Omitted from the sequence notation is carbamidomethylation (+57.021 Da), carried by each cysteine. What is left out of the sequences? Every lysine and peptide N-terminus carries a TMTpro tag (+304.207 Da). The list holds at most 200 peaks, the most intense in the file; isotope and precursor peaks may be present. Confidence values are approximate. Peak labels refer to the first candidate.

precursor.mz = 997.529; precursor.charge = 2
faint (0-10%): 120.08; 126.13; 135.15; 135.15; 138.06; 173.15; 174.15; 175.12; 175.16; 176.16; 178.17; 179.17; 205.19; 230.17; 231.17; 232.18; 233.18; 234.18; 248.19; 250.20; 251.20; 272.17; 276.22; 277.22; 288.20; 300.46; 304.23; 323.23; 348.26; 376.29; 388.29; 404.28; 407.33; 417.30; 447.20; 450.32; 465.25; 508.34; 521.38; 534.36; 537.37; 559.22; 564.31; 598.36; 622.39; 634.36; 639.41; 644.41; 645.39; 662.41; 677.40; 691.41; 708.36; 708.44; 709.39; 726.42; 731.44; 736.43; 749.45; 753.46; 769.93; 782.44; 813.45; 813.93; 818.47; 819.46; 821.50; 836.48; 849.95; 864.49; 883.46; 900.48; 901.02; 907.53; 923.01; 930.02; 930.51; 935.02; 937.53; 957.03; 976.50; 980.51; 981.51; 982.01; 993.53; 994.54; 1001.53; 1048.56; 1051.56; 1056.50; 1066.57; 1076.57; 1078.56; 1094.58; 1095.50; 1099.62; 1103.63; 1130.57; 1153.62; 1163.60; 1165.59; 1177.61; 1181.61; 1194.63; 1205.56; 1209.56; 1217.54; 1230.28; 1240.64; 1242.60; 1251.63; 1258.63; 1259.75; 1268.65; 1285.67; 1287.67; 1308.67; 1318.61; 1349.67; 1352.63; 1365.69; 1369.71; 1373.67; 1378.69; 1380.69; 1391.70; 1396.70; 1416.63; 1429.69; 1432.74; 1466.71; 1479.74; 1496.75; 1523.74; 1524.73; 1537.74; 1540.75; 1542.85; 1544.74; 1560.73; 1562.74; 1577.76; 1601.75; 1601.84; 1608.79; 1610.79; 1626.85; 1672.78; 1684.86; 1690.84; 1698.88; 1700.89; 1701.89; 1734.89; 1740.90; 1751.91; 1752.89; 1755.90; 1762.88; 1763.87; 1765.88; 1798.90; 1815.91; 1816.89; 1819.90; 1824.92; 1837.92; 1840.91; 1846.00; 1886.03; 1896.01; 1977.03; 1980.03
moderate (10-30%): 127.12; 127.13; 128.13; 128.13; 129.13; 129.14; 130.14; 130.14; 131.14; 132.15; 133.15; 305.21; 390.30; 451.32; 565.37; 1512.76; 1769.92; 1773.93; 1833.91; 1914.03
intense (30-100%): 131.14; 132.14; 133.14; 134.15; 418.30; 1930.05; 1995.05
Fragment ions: reporter 134.15 | reporter 133.14 | reporter 131.14 | reporter 132.14 | b(1) 418.30 | reporter 133.15 | reporter 130.14 | reporter 128.13 | reporter 129.13 | reporter 132.15 | reporter 128.13 | reporter 131.14 | reporter 129.14 | reporter 130.14 | reporter 127.12 | a(1) 390.30 | y(1) 451.32 | reporter 127.13 | tag ion 305.21 | y(11)-CH4SO 1512.76 | b(2) 565.37 | reporter 126.13 | y(2)-CH4SO 534.36 | y(6)-CH4SO 937.53 | b(5) 864.49 | y(5)-CH4SO 836.48 | b(4) 736.43 | b(7) 1094.58 | y(10)-CH4SO 1365.69 | b(10) 1396.70 | y(4)-CH4SO 749.45 | y(7)-CH4SO 1066.57 | b(6) 993.53 | y(2) 598.36 | y(6) 1001.53 | b(8) 1181.61 | y(5) 900.48 | b(3) 622.39 | y(10) 1429.69 | b(9) 1268.65 | y(4) 813.45 | y(3)-CH4SO 662.41 | b(11)-CH4SO 1479.74 | a(2) 537.37 | y(8)-CH4SO 1194.63 | y(7) 1130.57 | y(3) 726.42 | b(10)-H2O 1378.69 | a(4) 708.44 | b(8)-H2O 1163.60 | y(9)-CH4SO 1308.67 | y(8) 1258.63 | reporter 135.15 | b(6)-NH3 976.50 | b(7)-H2O 1076.57 | a(8) 1153.62 | y(5)-NH3 883.46 | internal FGNQ 447.20 | imm F 120.08 | reporter 135.15 | y(3)-NH3 709.39
What it could be:
1. IFGNQETSSQM[+15.9949]K [near certain, 99%]
Formula: C73[13C]14H142N18[15N]4O28S | Backbone bonds with an ion: 11 of 11 | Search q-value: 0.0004 | Protein match: Inter-alpha-trypsin inhibitor heavy chain H2 (ITIH2, A0A9F2R0K8) | Measured neutral mass: 1993.043 Da

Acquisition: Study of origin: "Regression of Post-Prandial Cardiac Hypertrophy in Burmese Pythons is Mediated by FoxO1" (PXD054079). The sample material stems from Python bivittatus. Sample details: material: heart ventricle tissue; mixed: pooled feeding timepoints (TMT multiplex). Cleavage enzyme: trypsin. The data come from Q Exactive HF-X. Fragments with a clear isotope pattern were recalculated as singly charged ions.